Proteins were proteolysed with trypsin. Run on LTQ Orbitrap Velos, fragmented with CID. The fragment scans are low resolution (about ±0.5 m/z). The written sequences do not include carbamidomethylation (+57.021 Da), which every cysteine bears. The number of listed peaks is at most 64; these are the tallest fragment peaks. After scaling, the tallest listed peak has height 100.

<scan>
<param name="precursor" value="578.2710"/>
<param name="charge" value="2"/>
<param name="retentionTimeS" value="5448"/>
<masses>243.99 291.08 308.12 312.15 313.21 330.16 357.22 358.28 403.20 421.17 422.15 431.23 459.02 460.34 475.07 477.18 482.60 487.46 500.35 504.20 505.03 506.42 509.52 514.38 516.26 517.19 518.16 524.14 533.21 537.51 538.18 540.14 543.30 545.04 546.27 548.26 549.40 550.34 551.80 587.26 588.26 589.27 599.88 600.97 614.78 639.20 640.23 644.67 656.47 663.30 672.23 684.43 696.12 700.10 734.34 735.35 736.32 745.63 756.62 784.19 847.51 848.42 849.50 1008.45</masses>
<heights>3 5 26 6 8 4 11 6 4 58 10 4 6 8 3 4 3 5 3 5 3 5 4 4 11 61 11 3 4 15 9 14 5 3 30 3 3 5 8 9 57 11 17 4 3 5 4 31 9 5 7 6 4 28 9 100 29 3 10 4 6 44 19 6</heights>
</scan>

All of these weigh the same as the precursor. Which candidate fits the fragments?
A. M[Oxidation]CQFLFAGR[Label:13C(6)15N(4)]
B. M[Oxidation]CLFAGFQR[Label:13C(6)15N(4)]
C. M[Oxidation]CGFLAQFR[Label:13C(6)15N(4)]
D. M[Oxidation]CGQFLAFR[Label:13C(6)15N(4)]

B
Series b and y, matched ions: 7 for A, 12 for B, 7 for C and 8 for D.

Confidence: almost certain, 99%
Assigned peaks: b2 at 308.12, y2 at 313.21, b3-H2O at 403.20, b3 at 421.17, b3 iso1 at 422.15, y3 at 460.34, y4 at 517.19, y4 iso1 at 518.16, y5 at 588.26, y5 iso1 at 589.27, b5 at 639.20, y6 at 735.35, y6 iso1 at 736.32, y7 at 848.42, y7 iso1 at 849.50, y8 at 1008.45